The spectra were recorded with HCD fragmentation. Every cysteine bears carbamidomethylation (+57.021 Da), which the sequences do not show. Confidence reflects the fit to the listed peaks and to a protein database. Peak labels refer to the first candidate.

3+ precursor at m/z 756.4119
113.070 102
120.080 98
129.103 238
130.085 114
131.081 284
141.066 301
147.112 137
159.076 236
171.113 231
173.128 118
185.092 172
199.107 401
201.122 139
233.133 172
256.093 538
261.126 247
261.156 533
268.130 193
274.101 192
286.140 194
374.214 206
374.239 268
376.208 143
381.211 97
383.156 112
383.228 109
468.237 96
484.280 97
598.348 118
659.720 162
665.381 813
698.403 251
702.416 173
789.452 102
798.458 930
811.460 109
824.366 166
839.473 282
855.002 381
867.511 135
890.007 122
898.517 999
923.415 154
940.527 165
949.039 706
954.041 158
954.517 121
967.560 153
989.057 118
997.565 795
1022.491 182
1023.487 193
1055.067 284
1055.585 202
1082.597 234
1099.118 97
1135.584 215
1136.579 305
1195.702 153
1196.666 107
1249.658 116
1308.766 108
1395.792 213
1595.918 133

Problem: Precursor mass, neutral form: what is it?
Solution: Result 2266.214 Da; calc: (m/z − 1.00728) × 3.

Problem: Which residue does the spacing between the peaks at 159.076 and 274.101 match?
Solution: That is a gap of 115.025, so it matches aspartate (D) (residue mass 115.027).

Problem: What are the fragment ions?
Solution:
y1 147.11
y2 261.16
y2^2 131.08
y3 374.24
y6 702.42
y7 839.47
y8 967.56
y9 1082.60
y10^2 598.35
y11 1308.77
y12 1395.79
y12^2 698.40
y14 1595.92
y14^2 798.46
y15^2 855.00
y16^2 898.52
y17^2 949.04
y18^2 997.57
y18^3 665.38
y19^2 1055.07
b2 159.08
b3 274.10
y1-H2O 129.10
y1-NH3 130.09
y14-H2O^2 789.45
y16-NH3^2 890.01
y17-NH3^2 940.53
y18-NH3^2 989.06
b2-H2O 141.07
b3-H2O 256.09
int. PT-CO 171.11
int. SI-CO 173.13
int. PT 199.11
int. SI 201.12
int. PTS-H2O 268.13
int. PTS 286.14

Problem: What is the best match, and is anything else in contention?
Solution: ASDPTSISLSLLDKHSQIINK
Reliability: 0.99
Close rivals: none found